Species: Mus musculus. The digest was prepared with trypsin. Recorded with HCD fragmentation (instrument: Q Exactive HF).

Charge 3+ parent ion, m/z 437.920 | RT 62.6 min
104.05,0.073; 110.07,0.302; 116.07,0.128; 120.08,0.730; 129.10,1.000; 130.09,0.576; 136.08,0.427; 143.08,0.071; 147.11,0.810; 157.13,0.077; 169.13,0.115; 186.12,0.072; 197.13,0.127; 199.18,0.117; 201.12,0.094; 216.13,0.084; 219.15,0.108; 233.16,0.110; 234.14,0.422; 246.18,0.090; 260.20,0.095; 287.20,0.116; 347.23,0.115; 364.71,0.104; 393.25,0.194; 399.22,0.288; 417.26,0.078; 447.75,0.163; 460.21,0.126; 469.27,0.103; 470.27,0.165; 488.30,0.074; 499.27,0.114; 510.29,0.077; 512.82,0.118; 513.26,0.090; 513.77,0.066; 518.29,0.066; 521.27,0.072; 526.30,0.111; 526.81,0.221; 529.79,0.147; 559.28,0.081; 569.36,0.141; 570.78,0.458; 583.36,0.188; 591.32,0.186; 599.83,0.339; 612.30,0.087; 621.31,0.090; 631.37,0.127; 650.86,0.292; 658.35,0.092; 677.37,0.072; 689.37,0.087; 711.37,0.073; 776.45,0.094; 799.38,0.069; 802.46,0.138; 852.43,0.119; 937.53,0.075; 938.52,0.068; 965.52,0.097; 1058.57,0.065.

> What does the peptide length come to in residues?
11 residues in total.

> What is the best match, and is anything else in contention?
LFRLASNYISK
Probability correct: 99%
Other possibilities: nothing close

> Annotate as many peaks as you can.
imm. F 120.08, y1-18 129.10, y1-17 130.09, imm. Y 136.08, y1 147.11, int. IS 201.12, y2-18 216.13, a2 233.16, y2 234.14, y3 347.23, b3 417.26, int. FRLA 488.30, y4 510.29, y9^2 526.30, y10-17^2 591.32, y10^2 599.83, y6 711.37, b7 802.46, b8 965.52